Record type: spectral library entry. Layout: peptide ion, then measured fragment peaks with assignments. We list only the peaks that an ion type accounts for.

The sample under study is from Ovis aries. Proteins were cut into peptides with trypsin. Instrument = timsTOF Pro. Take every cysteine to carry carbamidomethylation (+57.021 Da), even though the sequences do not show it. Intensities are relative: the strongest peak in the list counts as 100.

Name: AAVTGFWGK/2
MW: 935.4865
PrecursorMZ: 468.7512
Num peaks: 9
204.13 8 y2
306.15 11 TGF internal
388.71 7 y7-H2O++
390.21 39 y3
537.28 17 y4
594.30 47 y5
695.35 100 y6
794.42 27 y7
865.46 7 y8
Match confidence: 0.99

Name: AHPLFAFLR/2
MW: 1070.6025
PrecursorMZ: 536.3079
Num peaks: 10
209.10 17 b2
358.22 6 PLF internal
432.26 3 y7++
500.79 11 y8++
506.31 3 y4
653.38 23 y5
689.41 5 PLFAFL internal
766.47 1 y6
846.48 7 y7-NH3
863.52 100 y7
Match confidence: 0.99

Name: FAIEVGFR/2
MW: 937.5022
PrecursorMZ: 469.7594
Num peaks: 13
191.12 6 a2
219.12 1 b2
286.14 3 EVG internal
305.16 1 y2-NH3
322.19 2 y2
362.18 9 y3-NH3
379.21 24 y3
460.76 8 p-H2O++
478.28 67 y4
589.31 7 y5-H2O
607.32 86 y5
720.40 100 y6
791.44 28 y7
Match confidence: 0.99